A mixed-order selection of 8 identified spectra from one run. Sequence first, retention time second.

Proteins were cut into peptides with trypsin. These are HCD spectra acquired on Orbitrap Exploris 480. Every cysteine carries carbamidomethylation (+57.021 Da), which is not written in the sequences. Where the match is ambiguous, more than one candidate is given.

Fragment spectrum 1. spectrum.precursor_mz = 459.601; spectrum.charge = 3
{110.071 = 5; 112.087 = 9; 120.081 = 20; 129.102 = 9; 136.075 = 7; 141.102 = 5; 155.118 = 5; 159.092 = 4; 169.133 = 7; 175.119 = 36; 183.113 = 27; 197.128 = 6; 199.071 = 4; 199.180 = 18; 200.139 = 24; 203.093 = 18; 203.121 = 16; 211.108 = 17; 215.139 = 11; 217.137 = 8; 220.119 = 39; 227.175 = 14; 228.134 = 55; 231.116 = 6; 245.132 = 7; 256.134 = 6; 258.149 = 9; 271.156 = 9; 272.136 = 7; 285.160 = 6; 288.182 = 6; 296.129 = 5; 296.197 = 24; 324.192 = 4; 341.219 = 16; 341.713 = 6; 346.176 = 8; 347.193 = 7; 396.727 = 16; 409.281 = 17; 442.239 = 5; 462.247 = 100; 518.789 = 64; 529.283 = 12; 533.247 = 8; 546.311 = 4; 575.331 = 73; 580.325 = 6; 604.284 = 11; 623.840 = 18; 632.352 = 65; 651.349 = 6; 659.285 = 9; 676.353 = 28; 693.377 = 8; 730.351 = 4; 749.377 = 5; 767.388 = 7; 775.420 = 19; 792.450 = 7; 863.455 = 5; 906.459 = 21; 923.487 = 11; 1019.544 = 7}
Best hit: LNLIMVFTNRR
Assignment confidence: 99%
Fragment ions:
175.119 → y1
546.311 → y4
693.377 → y5
347.193 → y5^2
792.450 → y6
396.727 → y6^2
923.487 → y7
462.247 → y7^2
518.789 → y8^2
575.331 → y9^2
632.352 → y10^2
228.134 → b2
341.219 → b3
529.283 → y4-NH3
676.353 → y5-NH3
775.420 → y6-NH3
906.459 → y7-NH3
1019.544 → y8-NH3
623.840 → y10-NH3^2
211.108 → b2-NH3
324.192 → b3-NH3
200.139 → a2
199.180 → internal LI-CO
203.121 → internal MV-CO
217.137 → internal IM-CO
227.175 → internal LI
231.116 → internal MV
245.132 → internal IM
112.087 → R-NH3 immonium
120.081 → F immonium
RT (min): 67.0

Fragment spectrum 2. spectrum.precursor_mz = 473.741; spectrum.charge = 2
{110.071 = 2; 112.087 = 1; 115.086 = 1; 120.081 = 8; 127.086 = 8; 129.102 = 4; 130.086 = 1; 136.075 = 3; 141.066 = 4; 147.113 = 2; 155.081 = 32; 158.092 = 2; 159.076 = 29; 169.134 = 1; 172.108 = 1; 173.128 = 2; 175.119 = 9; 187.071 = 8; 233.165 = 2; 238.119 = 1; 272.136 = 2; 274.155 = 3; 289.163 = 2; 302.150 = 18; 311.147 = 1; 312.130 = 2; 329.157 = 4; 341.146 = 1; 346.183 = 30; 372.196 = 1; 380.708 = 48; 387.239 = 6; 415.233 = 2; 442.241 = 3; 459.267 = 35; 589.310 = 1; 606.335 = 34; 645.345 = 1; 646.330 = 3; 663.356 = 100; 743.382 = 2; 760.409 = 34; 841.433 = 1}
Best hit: DAPGFIGNR
Assignment confidence: 99%
Fragment ions:
175.119 → y1
289.163 → y2
346.183 → y3
459.267 → y4
606.335 → y5
663.356 → y6
760.409 → y7
380.708 → y7^2
187.071 → b2
341.146 → b4
158.092 → y1-NH3
272.136 → y2-NH3
329.157 → y3-NH3
442.241 → y4-NH3
589.310 → y5-NH3
646.330 → y6-NH3
743.382 → y7-NH3
372.196 → y7-NH3^2
159.076 → a2
127.086 → internal PG-CO
155.081 → internal PG
302.150 → internal PGF
415.233 → internal PGFI
112.087 → R-NH3 immonium
120.081 → F immonium
RT (min): 48.9

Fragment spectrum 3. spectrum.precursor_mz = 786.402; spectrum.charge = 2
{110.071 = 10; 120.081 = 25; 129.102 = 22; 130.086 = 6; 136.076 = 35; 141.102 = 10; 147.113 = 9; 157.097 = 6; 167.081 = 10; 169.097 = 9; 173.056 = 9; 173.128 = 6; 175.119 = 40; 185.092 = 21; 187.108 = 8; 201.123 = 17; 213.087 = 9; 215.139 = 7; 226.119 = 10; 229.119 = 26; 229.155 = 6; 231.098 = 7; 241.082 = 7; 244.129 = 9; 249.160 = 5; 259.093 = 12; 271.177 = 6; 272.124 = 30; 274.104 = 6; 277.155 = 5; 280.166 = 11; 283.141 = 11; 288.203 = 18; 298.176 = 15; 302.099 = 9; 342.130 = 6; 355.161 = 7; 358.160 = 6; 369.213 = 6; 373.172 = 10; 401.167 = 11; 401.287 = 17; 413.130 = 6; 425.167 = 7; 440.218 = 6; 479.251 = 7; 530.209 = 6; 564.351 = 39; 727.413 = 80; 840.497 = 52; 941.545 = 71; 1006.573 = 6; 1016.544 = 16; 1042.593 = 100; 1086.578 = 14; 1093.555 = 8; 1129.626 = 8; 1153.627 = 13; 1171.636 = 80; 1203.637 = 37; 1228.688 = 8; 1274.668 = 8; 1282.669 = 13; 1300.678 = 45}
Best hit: GDVEETTLYYIIR
Assignment confidence: 99%
Fragment ions:
175.119 → y1
288.203 → y2
401.287 → y3
564.351 → y4
727.413 → y5
840.497 → y6
941.545 → y7
1042.593 → y8
1171.636 → y9
1300.678 → y10
173.056 → b2
272.124 → b3
401.167 → b4
530.209 → b5
271.177 → y2-NH3
1153.627 → y9-H2O
1282.669 → y10-H2O
244.129 → a3
373.172 → a4
201.123 → internal VE-CO
213.087 → internal ET-H2O
215.139 → internal TL
229.119 → internal VE
231.098 → internal ET
241.082 → internal EE-H2O
249.160 → internal LY-CO
259.093 → internal EE
277.155 → internal LY
358.160 → internal VEE
440.218 → internal LYY
479.251 → internal TTLY
136.076 → Y immonium
RT (min): 69.4

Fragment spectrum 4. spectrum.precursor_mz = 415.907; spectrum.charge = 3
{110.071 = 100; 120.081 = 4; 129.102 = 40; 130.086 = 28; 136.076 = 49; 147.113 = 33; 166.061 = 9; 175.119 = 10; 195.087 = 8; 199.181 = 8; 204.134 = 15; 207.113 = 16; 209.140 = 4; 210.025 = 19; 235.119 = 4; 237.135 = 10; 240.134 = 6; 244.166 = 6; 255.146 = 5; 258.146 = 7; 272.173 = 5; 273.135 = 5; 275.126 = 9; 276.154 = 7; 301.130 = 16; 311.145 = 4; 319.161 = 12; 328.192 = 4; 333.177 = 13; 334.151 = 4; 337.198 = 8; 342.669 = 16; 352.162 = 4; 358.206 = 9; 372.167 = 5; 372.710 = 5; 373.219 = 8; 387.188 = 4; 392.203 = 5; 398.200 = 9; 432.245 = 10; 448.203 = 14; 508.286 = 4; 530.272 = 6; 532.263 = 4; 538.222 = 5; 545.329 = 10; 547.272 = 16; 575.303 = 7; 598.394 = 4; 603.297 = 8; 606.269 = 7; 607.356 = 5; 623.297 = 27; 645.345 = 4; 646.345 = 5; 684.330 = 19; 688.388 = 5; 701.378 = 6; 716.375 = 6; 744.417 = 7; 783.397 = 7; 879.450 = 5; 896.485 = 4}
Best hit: KKDESIIIDGK
Assignment confidence: 99%
Fragment ions:
147.113 → y1
204.134 → y2
319.161 → y3
432.245 → y4
545.329 → y5
129.102 → b2^2
701.378 → b6
130.086 → y1-NH3
Likely interfering peptide: AYHHGTVLVHVDGEK/4 at m/z 416.22, with y2 276.154, y3 333.177, b3 372.167, y4 448.203, y5 547.272, y6 684.330, y7 783.397, b8 879.450, y8 896.485
RT (min): 39.6

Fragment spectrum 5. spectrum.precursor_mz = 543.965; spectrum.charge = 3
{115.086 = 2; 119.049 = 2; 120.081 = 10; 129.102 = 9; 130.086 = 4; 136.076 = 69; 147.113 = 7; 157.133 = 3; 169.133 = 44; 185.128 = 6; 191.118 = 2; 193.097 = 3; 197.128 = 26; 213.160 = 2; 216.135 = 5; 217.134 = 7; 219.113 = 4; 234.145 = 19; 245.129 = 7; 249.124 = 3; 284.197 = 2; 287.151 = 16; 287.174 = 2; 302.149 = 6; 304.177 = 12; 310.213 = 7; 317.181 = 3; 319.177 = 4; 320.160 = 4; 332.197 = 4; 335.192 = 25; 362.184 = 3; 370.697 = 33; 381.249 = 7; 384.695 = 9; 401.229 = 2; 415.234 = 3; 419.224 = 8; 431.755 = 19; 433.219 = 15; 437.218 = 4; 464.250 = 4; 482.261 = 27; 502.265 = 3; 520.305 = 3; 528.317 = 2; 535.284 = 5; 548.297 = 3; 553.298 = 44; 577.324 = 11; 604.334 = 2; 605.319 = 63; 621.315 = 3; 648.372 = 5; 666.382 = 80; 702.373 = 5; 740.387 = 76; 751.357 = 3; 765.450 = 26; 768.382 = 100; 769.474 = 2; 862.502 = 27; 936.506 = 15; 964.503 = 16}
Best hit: FRPFGYPVIAFTSK
Assignment confidence: 99%
Fragment ions:
147.113 → y1
234.145 → y2
335.192 → y3
482.261 → y4
553.298 → y5
666.382 → y6
765.450 → y7
862.502 → y8
431.755 → y8^2
304.177 → b2
401.229 → b3
548.297 → b4
605.319 → b5
768.382 → b6
384.695 → b6^2
433.219 → b7^2
964.503 → b8
129.102 → y1-H2O
130.086 → y1-NH3
216.135 → y2-H2O
317.181 → y3-H2O
464.250 → y4-H2O
535.284 → y5-H2O
648.372 → y6-H2O
287.151 → b2-NH3
751.357 → b6-NH3
520.305 → a4
577.324 → a5
740.387 → a6
936.506 → a8
157.133 → internal IA-CO
169.133 → internal PV-CO
185.128 → internal IA
191.118 → internal AF-CO
197.128 → internal PV
213.160 → internal VI
217.134 → internal PF-CO
219.113 → internal AF
245.129 → internal PF
249.124 → internal FT
284.197 → internal VIA
302.149 → internal PFG
310.213 → internal PVI
320.160 → internal AFT
332.197 → internal IAF
381.249 → internal PVIA
528.317 → internal PVIAF
120.081 → F immonium
136.076 → Y immonium
RT (min): 66.6

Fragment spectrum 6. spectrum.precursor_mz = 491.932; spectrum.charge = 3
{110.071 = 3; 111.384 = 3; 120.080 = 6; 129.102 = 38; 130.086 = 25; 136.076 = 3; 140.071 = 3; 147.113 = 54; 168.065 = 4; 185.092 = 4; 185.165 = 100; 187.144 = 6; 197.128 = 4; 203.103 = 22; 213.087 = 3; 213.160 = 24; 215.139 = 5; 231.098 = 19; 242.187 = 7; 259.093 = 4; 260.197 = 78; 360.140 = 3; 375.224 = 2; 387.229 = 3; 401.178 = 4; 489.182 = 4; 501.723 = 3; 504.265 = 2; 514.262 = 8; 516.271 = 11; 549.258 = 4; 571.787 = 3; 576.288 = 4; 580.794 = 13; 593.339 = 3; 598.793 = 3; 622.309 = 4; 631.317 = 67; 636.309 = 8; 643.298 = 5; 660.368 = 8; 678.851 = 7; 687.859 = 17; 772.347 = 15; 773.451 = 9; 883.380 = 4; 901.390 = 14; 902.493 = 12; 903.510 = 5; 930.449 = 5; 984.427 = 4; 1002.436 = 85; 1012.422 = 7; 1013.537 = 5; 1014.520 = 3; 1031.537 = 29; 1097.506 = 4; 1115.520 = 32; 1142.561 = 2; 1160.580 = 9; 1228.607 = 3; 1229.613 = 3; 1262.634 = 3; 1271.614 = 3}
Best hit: VLTEEEIREDIK
Assignment confidence: 99%
Fragment ions:
147.113 → y1
260.197 → y2
375.224 → y3
504.265 → y4
660.368 → y5
773.451 → y6
387.229 → y6^2
902.493 → y7
1031.537 → y8
516.271 → y8^2
1160.580 → y9
580.794 → y9^2
631.317 → y10^2
687.859 → y11^2
213.160 → b2
129.102 → y1-H2O
130.086 → y1-NH3
242.187 → y2-H2O
1142.561 → y9-H2O
571.787 → y9-H2O^2
622.309 → y10-H2O^2
678.851 → y11-H2O^2
598.793 → b10-H2O^2
185.165 → a2
187.144 → internal LT-CO
197.128 → internal LT-H2O
203.103 → internal TE-CO
213.087 → internal TE-H2O
215.139 → internal LT
231.098 → internal TE
259.093 → internal EE
360.140 → internal TEE
401.178 → internal RED
489.182 → internal TEEE
514.262 → internal IRED
RT (min): 52.4

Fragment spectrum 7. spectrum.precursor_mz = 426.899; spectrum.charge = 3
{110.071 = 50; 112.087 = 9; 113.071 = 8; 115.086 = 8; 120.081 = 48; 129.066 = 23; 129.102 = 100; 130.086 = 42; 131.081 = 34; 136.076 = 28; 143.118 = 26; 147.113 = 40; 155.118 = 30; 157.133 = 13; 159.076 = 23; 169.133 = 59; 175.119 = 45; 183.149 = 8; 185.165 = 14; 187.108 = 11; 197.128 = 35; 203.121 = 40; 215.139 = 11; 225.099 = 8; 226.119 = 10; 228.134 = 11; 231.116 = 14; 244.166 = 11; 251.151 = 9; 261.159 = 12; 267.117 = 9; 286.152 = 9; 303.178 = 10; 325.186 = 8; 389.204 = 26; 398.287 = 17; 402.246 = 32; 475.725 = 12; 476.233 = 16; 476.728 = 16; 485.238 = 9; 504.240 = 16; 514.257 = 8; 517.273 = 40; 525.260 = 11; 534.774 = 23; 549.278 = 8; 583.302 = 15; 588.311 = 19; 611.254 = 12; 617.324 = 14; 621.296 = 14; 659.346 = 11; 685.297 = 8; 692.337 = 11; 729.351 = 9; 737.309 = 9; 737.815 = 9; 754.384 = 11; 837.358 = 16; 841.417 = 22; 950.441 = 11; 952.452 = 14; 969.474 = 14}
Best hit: IPVQSHLNENK
Assignment confidence: 99%
Fragment ions:
147.113 → y1
261.159 → y2
131.081 → y2^2
504.240 → y4
617.324 → y5
754.384 → y6
841.417 → y7
969.474 → y8
485.238 → y8^2
534.774 → y9^2
583.302 → y10^2
389.204 → y10^3
129.102 → y1-H2O
130.086 → y1-NH3
952.452 → y8-NH3
476.233 → y8-H2O^2
476.728 → y8-NH3^2
183.149 → a2
325.186 → internal PVQ
549.278 → internal PVQSH
110.071 → H immonium
RT (min): 38.3

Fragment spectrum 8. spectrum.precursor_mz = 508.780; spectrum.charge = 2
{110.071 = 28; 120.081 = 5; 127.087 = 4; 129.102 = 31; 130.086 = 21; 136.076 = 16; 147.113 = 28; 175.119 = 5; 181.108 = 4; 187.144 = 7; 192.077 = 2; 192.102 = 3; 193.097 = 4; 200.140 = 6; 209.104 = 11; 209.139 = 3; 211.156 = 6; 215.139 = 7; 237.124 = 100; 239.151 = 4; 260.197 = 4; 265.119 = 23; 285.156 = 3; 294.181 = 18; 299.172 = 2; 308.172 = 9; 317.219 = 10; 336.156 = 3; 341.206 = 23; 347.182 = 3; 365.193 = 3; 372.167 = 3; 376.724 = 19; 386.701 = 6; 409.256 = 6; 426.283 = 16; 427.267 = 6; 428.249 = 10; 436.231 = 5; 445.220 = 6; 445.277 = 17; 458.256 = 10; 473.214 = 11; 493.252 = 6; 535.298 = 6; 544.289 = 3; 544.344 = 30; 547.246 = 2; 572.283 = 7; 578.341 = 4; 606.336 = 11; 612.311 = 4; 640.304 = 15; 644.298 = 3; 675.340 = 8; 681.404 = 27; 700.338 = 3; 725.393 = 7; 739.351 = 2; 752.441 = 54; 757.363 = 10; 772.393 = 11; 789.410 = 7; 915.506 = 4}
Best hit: TYAHVQGLK
Assignment confidence: 99%
Fragment ions:
147.113 → y1
260.197 → y2
317.219 → y3
445.277 → y4
544.344 → y5
681.404 → y6
341.206 → y6^2
752.441 → y7
376.724 → y7^2
915.506 → y8
458.256 → y8^2
265.119 → b2
336.156 → b3
473.214 → b4
572.283 → b5
700.338 → b6
757.363 → b7
129.102 → y1-H2O
130.086 → y1-NH3
427.267 → y4-H2O
428.249 → y4-NH3
739.351 → b7-H2O
237.124 → a2
445.220 → a4
544.289 → a5
181.108 → internal AH-CO
209.104 → internal AH
285.156 → internal VQG
299.172 → internal QGL
308.172 → internal AHV
365.193 → internal HVQ
372.167 → internal YAH
436.231 → internal AHVQ
110.071 → H immonium
136.076 → Y immonium
RT (min): 39.0